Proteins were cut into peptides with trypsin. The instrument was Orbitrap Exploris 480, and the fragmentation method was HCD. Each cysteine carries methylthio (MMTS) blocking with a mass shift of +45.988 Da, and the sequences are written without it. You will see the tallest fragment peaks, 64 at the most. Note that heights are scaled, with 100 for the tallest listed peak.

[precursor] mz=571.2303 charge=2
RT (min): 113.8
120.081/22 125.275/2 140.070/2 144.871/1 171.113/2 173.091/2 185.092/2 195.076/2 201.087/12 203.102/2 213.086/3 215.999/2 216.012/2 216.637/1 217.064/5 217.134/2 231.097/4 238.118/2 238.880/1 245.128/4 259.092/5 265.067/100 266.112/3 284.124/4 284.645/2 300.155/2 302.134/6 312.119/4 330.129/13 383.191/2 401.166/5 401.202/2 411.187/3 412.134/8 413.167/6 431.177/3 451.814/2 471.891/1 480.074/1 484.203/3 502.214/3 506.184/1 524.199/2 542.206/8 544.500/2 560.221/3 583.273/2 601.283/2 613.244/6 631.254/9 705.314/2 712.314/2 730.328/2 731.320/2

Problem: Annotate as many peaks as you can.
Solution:
265.07	y2 +PC
412.13	y3 +F
231.10	b2 +ET
302.13	b3 +A
431.18	b4 +E
560.22	b5 +E
631.25	b6 +A
730.33	b7 +V
213.09	b2-H2O
284.12	b3-H2O
413.17	b4-H2O
542.21	b5-H2O
613.24	b6-H2O
712.31	b7-H2O
203.10	a2
171.11	int AV
173.09	int TA
201.09	int AE
217.13	int FP-CO
245.13	int FP
259.09	int EE
300.16	int EAV
312.12	int AEE-H2O
330.13	int AEE
401.17	int AEEA
120.08	imm(F)

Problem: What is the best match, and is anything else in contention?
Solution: ETAEEAVFPC 0.99